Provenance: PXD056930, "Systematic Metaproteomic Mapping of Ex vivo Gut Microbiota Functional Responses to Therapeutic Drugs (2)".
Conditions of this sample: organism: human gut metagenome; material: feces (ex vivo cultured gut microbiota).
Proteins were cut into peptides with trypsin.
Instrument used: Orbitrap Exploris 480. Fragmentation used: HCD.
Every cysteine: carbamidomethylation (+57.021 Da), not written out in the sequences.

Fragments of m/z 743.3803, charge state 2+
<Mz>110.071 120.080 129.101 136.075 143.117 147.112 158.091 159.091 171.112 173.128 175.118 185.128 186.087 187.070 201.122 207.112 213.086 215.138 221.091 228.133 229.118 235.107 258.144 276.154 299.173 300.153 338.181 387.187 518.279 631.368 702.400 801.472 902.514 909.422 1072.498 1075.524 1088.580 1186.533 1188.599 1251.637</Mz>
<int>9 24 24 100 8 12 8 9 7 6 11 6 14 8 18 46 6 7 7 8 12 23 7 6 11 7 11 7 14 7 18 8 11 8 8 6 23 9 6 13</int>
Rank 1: AYYGETVAILEEK
Match confidence: firm
Modifications: none
Calculated monoisotopic mass: 1484.7399 Da
Bonds covered: 9 of 12
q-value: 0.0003
Precursor neutral mass: 1484.746 Da
Residues whose order the peaks leave open: A1-Y2, G4-E5, L10-E11
Peaks accounted for: y1 (147.112) | y2 (276.154) | y4 (518.279) | y5 (631.368) | y6 (702.400) | y7 (801.472) | y8 (902.514) | y10 (1088.580) | y11 (1251.637) | b2 (235.107) | y1-H2O (129.101) | y2-H2O (258.144) | y3-H2O (387.187) | a2 (207.112) | internal VA-CO (143.117) | internal VA (171.112) | internal TV-CO (173.128) | internal AI (185.128) | internal GE (187.070) | internal TV (201.122) | internal YG (221.091) | imm. Y (136.075)